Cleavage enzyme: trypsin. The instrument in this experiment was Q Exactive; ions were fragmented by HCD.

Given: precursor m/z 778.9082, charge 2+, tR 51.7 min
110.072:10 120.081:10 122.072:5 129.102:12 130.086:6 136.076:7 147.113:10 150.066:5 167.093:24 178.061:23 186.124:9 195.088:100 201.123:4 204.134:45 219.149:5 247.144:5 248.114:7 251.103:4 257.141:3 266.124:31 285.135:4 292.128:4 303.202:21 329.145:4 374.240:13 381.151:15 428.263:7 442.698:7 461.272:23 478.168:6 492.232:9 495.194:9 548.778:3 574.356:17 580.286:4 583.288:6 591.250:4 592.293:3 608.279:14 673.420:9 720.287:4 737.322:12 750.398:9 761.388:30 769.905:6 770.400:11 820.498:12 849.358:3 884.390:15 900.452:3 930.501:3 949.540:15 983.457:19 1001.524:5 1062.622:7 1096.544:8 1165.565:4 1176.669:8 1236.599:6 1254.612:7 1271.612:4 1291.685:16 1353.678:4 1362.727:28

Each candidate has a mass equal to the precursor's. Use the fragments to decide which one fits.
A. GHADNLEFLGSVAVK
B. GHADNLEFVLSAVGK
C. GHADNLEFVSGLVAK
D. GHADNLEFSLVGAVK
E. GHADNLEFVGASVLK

Answer: B
A count of matched b and y ions gives 17 for A, 29 for B, 20 for C, 19 for D and 20 for E.

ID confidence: firm
Peaks accounted for: 147.11 y1, 204.13 y2, 303.20 y3, 374.24 y4, 461.27 y5, 574.36 y6, 673.42 y7, 820.50 y8, 949.54 y9, 1062.62 y10, 1176.67 y11, 1291.69 y12, 1362.73 y13, 750.40 y14 2+, 195.09 b2, 266.12 b3, 381.15 b4, 495.19 b5, 608.28 b6, 737.32 b7, 884.39 b8, 442.70 b8 2+, 983.46 b9, 492.23 b9 2+, 1096.54 b10, 548.78 b10 2+, 592.29 b11 2+, 1254.61 b12, 1353.68 b13, 129.10 y1-H2O, 130.09 y1-NH3, 186.12 y2-H2O, 248.11 b3-H2O, 478.17 b5-NH3, 591.25 b6-NH3, 1165.57 b11-H2O, 583.29 b11-H2O 2+, 1236.60 b12-H2O, 167.09 a2, 580.29 a6, 769.91 precursor-H2O 2+, 770.40 precursor-NH3 2+, 201.12 LS internal, 219.15 FV-CO internal, 247.14 FV internal, 110.07 immonium H, 120.08 immonium F